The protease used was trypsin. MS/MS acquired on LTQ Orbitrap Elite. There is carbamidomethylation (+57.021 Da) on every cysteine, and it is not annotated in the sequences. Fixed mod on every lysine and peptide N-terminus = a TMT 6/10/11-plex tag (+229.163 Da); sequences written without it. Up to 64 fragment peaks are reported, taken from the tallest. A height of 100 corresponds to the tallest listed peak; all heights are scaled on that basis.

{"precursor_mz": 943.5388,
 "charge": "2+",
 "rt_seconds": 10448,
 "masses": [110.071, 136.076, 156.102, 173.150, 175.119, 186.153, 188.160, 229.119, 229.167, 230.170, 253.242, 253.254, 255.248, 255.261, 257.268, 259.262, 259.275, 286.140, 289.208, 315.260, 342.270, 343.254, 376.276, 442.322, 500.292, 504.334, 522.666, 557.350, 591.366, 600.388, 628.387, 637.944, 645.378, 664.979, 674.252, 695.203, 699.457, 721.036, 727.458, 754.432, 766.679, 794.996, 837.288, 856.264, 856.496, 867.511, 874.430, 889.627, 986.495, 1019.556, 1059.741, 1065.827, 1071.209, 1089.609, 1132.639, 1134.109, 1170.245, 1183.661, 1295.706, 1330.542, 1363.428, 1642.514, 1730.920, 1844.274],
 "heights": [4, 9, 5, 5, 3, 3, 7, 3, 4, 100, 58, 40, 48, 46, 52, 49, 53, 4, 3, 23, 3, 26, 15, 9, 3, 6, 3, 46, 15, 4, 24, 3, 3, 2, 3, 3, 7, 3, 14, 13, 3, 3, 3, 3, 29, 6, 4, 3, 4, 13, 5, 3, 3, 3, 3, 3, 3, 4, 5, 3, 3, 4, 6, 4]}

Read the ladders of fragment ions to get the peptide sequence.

Taking the precursor at m/z 943.5388 with its charge of 2+, we get a neutral mass of 1885.063 Da.

From a start of water plus a proton (19.018), the y ions read from the C-terminal end:
y1 376.276: +357.258 = K(+229.16)
y2 504.334: +128.058 = Q
y3 591.366: +87.032 = S
y4 754.432: +163.066 = Y
y5 867.511: +113.079 = L/I
Delta mass, final y ion to intact peptide (MH+): 1018.56 = an unread stretch

b series, N-terminal residue first, counted from a proton (1.007):
b1 343.254: +342.247 = L/I with the terminal +229.16
b2 442.322: +99.068 = V
b3 557.350: +115.028 = D
b4 628.387: +71.037 = A
b5 727.458: +99.071 = V
b6 856.496: +129.038 = E
b7 1019.556: +163.060 = Y
b8 1132.639: +113.083 = L/I
b9 1295.706: +163.067 = Y
From the last b ion to the whole peptide (MH+ - H2O): 572.35 = an unread stretch

Peptide match IVDAVEYLYSQK; calc. mass 1885.060 Da. These steps cannot tell L from I.

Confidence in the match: confident
Peaks accounted for: Y immonium (136.076), whole tag (230.170), VDA internal (286.140), a1 (315.260), b1 (343.254), y1 (376.276), b2 (442.322), y2 (504.334), b3 (557.350), y3 (591.366), a4 (600.388), b4 (628.387), a5 (699.457), b5 (727.458), y4 (754.432), b6 (856.496), y5 (867.511), b7 (1019.556), b8 (1132.639), b9 (1295.706)